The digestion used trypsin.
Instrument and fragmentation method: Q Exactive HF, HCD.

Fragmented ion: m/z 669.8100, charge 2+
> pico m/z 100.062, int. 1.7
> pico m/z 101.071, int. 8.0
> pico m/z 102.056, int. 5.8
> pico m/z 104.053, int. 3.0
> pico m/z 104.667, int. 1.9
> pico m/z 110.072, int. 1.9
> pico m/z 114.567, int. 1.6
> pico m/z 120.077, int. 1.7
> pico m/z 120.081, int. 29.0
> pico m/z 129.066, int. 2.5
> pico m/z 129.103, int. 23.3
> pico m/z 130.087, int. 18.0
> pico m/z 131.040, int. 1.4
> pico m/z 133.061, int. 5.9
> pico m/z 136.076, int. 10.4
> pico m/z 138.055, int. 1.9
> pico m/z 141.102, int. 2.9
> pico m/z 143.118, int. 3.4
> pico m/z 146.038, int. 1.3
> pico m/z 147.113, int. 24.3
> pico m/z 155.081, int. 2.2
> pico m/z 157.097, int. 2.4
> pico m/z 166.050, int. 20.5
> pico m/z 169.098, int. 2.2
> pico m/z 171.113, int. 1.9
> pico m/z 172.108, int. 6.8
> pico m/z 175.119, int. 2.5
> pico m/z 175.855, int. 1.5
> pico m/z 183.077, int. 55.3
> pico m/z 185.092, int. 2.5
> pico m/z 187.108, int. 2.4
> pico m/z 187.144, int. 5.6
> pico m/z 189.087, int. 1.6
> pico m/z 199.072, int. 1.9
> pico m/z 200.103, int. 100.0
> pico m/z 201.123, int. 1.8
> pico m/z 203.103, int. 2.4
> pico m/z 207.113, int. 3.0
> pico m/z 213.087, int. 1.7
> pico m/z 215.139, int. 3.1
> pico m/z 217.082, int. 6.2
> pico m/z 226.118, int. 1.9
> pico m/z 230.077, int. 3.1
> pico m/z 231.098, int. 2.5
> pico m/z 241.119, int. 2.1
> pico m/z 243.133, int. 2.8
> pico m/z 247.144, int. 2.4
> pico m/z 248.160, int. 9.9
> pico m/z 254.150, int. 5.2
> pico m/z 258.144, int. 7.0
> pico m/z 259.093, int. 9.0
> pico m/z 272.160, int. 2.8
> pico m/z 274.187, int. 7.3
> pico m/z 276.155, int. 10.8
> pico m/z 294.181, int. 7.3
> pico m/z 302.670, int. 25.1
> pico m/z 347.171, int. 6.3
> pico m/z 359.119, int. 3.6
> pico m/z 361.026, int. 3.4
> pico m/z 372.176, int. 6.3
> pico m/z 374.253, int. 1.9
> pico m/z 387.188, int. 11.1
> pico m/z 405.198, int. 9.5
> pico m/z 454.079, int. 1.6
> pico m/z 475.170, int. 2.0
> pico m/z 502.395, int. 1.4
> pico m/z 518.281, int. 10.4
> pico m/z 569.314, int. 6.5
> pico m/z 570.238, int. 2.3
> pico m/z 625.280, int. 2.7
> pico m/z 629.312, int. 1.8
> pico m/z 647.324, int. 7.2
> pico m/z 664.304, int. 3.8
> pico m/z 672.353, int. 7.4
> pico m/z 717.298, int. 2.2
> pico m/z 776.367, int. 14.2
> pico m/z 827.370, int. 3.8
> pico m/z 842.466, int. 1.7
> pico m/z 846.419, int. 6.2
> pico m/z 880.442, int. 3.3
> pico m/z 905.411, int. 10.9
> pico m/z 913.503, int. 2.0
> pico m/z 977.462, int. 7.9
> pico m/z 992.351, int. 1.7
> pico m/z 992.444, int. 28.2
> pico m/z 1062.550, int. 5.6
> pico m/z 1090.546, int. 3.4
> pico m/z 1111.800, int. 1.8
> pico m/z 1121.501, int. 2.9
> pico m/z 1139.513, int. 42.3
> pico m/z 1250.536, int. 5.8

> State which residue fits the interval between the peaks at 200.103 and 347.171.
The residue matching the gap of 147.068 is phenylalanine (F), residue mass 147.068.

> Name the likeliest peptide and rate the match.
AQFSEEELEEK
Estimated confidence: 99%

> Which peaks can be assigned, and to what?
immonium Q 101.071
immonium E 102.056
immonium F 120.081
y(1)-18 129.103
y(1)-17 130.087
y(1) 147.113
a(2) 172.108
b(2)-17 183.077
SE-28 internal 189.087
SE-18 internal 199.072
b(2) 200.103
EL-28 internal 215.139
SE internal 217.082
EE-28 internal 231.098
EL internal 243.133
y(2)-18 258.144
EE internal 259.093
y(2) 276.155
b(3) 347.171
EEL internal 372.176
y(3)-18 387.188
y(3) 405.198
SEEE internal 475.170
y(4) 518.281
y(10)-18(2+) 625.280
y(5)-18 629.312
y(5) 647.324
y(6) 776.367
y(7) 905.411
y(8) 992.444
y(9)-18 1121.501
y(9) 1139.513
y(10)-17 1250.536